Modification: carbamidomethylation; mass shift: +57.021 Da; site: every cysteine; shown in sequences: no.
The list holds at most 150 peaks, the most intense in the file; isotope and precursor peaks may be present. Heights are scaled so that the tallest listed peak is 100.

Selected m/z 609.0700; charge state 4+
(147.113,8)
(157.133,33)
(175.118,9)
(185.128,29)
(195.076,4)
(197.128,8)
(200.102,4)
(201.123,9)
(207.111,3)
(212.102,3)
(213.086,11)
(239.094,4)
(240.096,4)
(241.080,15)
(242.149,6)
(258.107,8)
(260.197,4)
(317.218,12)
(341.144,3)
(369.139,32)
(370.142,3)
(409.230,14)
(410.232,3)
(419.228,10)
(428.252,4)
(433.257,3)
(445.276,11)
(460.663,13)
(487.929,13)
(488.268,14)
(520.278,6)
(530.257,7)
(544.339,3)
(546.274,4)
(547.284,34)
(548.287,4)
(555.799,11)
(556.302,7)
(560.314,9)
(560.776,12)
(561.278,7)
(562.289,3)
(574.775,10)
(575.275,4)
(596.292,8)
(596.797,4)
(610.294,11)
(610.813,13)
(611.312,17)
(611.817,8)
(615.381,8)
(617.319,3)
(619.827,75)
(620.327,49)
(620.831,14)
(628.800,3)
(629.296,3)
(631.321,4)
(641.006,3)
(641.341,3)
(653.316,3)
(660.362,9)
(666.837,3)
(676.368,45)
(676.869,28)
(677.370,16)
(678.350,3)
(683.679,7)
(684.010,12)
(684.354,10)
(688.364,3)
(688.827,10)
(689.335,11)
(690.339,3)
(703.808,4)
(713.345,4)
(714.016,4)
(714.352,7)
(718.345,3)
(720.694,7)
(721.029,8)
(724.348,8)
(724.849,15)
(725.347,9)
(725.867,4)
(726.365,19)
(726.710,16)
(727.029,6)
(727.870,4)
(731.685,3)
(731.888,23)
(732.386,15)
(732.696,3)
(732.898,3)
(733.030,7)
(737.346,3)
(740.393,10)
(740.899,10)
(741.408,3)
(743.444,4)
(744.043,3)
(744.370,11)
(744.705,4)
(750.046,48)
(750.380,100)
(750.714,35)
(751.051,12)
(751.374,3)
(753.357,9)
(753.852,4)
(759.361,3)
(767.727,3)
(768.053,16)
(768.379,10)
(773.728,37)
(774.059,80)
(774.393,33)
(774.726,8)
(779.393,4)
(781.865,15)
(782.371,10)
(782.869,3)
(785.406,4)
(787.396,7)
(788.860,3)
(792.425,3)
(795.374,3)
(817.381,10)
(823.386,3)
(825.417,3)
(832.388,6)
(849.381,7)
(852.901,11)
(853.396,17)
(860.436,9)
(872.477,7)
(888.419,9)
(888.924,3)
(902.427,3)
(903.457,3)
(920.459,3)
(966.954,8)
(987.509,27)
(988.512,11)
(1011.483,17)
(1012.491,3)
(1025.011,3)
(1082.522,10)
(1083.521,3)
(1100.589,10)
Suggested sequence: LAAQENRPVTDHLDEQAVQGLK selected as M+1, fairly high, 90%
PTMs: none | Monoisotopic mass: 2431.2455 Da | Share of listed intensity explained: 36% | Organism: Homo sapiens | Observed mass: 2432.251 Da (M+1 peak) | Order taken from the database: E5-R7, P8-H12
Annotated peaks:
750.380 → y20+++ 13C
774.059 → y21+++ 13C
750.046 → y20+++
773.728 → y21+++
750.714 → y20+++ 13C2
774.393 → y21+++ 13C2
157.133 → a2+
185.128 → b2+
987.509 → y9+
726.365 → y19+++
611.312 → y11-NH3++ 13C
610.813 → y11-NH3++
317.218 → y3+
684.010 → y18+++ 13C
751.051 → y20+++ 13C3
445.276 → y4+
988.512 → y9+ 13C
1100.589 → y10+
611.817 → y11-NH3++ 13C2
774.726 → y21+++ 13C3
147.113 → y1+
615.381 → y6+
872.477 → y8+
683.679 → y18+++
743.444 → y7+
428.252 → y4-NH3+
260.197 → y2+
1025.011 → y18++
666.837 → b12++
544.339 → y5+
825.417 → y15++

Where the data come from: Sample source (organism): Homo sapiens. The sample: strain: U2OS; material: whole cell lysate; method: SILAC (light vs heavy arginine), Q Exactive Top10 DDA. The proteins had been digested by trypsin. The technique used to fragment the peptides was HCD.